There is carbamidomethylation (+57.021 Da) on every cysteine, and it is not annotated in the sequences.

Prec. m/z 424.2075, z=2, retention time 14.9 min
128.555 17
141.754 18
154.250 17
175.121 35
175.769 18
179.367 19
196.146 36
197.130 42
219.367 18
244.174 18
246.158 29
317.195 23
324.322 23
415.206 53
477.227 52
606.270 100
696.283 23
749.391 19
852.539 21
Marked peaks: y1 at 175.121, y2 at 246.158, y3 at 317.195, p-H2O++ at 415.206, y4 at 477.227, y5 at 606.270
Top candidate: QLECAAR, confident
Mods: only the fixed ones; Molecular formula: C33H58N12O12S; Precursor mass error: -1.6 ppm; Matched intensity: 50%; Bond coverage: 5 of 6; Residues whose order the peaks leave open: Q1-L2

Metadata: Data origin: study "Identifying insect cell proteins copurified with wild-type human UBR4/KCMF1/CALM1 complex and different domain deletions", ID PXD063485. The origin of the sample is Trichoplusia ni. Conditions of this sample: strain: High Five cells; material: purified recombinant human UBR4/KCMF1/CALM1 complex with copurified insect proteins; extract: HisTrap affinity and size-exclusion purification. Proteins were digested with trypsin. Fragmentation was carried out by HCD, with Orbitrap Exploris 480 as the instrument.